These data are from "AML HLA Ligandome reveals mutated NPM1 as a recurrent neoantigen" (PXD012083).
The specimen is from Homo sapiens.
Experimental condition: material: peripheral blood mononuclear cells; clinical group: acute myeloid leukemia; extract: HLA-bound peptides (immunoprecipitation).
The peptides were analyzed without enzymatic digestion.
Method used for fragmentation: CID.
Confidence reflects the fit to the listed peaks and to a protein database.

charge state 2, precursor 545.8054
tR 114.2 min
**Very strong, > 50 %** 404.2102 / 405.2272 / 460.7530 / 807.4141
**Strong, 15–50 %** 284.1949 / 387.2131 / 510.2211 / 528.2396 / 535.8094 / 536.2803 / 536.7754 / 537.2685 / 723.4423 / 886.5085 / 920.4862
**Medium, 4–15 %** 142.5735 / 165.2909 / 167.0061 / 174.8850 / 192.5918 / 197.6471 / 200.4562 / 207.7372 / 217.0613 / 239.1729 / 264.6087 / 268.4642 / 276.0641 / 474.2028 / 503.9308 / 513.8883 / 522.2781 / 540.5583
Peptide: AVLPSRVYW
Estimated probability: 95%
Modified residues: none
Mass error: -0.8 ppm
Explained intensity: 46%
Protein match: Lethal(3)malignant brain tumor-like protein 2 (L3MBTL2, Q969R5)
Observed mass: 1089.596 Da
Order not fixed by the main ion series: A1-V2, P4-V7
Peak identities:
| m/z | ion |
|---|---|
| 807.4141 | y6 |
| 404.2102 | y6^2 |
| 920.4862 | y7 |
| 460.7530 | y7^2 |
| 284.1949 | b3 |
| 723.4423 | b7 |
| 886.5085 | b8 |